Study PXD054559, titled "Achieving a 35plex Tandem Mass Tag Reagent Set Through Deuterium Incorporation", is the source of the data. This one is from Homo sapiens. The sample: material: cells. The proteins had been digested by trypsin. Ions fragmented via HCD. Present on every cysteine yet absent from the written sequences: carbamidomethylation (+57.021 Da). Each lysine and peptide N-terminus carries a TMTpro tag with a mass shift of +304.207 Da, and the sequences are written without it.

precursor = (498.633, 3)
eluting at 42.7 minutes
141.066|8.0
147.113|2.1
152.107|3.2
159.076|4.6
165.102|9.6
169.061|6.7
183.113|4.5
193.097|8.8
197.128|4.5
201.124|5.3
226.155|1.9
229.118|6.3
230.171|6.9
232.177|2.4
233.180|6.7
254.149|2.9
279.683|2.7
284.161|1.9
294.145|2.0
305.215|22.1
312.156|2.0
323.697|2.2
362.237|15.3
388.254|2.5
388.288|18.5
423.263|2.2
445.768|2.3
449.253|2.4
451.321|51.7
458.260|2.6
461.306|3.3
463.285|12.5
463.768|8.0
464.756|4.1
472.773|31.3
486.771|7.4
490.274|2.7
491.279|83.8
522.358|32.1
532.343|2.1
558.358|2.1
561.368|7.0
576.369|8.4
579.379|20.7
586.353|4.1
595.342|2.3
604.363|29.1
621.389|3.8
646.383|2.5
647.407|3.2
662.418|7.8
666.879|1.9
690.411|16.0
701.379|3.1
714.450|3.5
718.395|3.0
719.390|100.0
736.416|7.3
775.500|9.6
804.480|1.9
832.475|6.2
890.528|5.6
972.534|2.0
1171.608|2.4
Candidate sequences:
* GELDLT[-18.0106]GAK: 90%
Chemical formula: C54[13C]14H114N12[15N]4O20
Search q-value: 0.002
Precursor neutral mass: 1492.877 Da
Stretches of unproven order: none
Identified fragments:
141.066|8.0 int(T[-18.0106]G)
147.113|2.1 unknown
152.107|3.2 unknown
159.076|4.6 unknown
165.102|9.6 unknown
169.061|6.7 unknown
183.113|4.5 unknown
193.097|8.8 unknown
197.128|4.5 int(LT[-18.0106])
201.124|5.3 int(LD-CO)
226.155|1.9 unknown
229.118|6.3 int(LD)
230.171|6.9 unknown
232.177|2.4 unknown
233.180|6.7 unknown
254.149|2.9 int(LT[-18.0106]G)
279.683|2.7 unknown
284.161|1.9 unknown
294.145|2.0 int(DLT[-18.0106]-H2O)
305.215|22.1 cleaved tag
312.156|2.0 int(DLT[-18.0106])
323.697|2.2 unknown
362.237|15.3 b(1)
388.254|2.5 y(5)++
388.288|18.5 unknown
423.263|2.2 unknown
445.768|2.3 y(6)++
449.253|2.4 unknown
451.321|51.7 y(1)
458.260|2.6 unknown
461.306|3.3 unknown
463.285|12.5 a(2)
463.768|8.0 unknown
464.756|4.1 unknown
472.773|31.3 unknown
486.771|7.4 unknown
490.274|2.7 unknown
491.279|83.8 b(2)
522.358|32.1 y(2)
532.343|2.1 unknown
558.358|2.1 unknown
561.368|7.0 y(3)-H2O
576.369|8.4 a(3)
579.379|20.7 y(3)
586.353|4.1 b(3)-H2O
595.342|2.3 unknown
604.363|29.1 b(3)
621.389|3.8 unknown
646.383|2.5 unknown
647.407|3.2 unknown
662.418|7.8 y(4)
666.879|1.9 unknown
690.411|16.0 unknown
701.379|3.1 b(4)-H2O
714.450|3.5 unknown
718.395|3.0 unknown
719.390|100.0 b(4)
736.416|7.3 unknown
775.500|9.6 y(5)
804.480|1.9 a(5)
832.475|6.2 b(5)
890.528|5.6 y(6)
972.534|2.0 b(7)
1171.608|2.4 unknown